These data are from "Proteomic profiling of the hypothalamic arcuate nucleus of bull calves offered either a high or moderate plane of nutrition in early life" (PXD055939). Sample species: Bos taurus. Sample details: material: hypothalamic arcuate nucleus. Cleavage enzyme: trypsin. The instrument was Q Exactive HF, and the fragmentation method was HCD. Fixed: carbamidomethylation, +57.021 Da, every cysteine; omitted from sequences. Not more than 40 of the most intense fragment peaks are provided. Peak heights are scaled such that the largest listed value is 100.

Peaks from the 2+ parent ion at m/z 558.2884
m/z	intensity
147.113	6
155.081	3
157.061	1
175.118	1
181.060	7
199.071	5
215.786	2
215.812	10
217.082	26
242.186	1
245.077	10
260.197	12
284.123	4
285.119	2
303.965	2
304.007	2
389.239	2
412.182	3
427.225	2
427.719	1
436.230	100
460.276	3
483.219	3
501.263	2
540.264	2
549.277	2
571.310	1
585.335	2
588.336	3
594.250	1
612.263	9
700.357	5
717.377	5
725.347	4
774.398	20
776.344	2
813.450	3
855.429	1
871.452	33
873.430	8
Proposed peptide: SGGTLDTSLHK, 0.85
Mods: none; Chemical formula: C46H78N14O18; Calculated monoisotopic mass: 1114.5619 Da; Precursor mass error: +0.4 ppm; Backbone bonds with an ion: 4 of 10; Species: Bos taurus; Order not fixed by the main ion series: S1-T4, T7-H10
Interpreted peaks:
y1 +K: 147.11
y5: 585.34
y6 +D: 700.36
y7 +L: 813.45
b4-H2O: 285.12
parent-H2O 2+: 549.28
Likely co-fragmented peptide: DEPGEQAELK, charge 2, m/z 558.26; its peaks: b2 245.08, y2 260.20, y3 389.24, y4 460.28, y5 588.34, y6 717.38, y7 774.40, y8 871.45